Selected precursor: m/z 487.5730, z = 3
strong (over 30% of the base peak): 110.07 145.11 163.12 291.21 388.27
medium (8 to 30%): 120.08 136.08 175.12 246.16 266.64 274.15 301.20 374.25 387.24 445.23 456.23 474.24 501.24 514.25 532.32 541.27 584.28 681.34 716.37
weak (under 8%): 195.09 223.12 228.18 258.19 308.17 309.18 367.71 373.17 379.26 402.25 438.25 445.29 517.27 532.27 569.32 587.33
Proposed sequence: (itraq4)-YHSLAPM(ox)YYR
Confidence: firm
Molecular formula: C65[13C]3H97N16[15N]O17S; Monoisotopic mass: 1459.7040 Da; Precursor mass error: -4.7 ppm; Cleavages seen: 6 of 9; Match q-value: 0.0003; Measured neutral mass: 1459.697 Da
Ion assignments: 110.07 (H immonium), 145.11 (intact tag), 681.34 (y5-64), 175.12 (y1), 584.28 (y4-64), 136.08 (Y immonium), 501.24 (y3), 514.25 (b3-18), 266.64 (b3(2+)), 445.23 (b2), 373.17 (y5(2+)), 308.17 (b1), 532.27 (b3), 223.12 (b2(2+))

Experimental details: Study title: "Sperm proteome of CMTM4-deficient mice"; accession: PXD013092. This sample is of Mus musculus origin. Experimental condition: material: sperm; itraq mix: Cmtm4 knockout and wild type. enzyme=trypsin. Acquired on Q Exactive.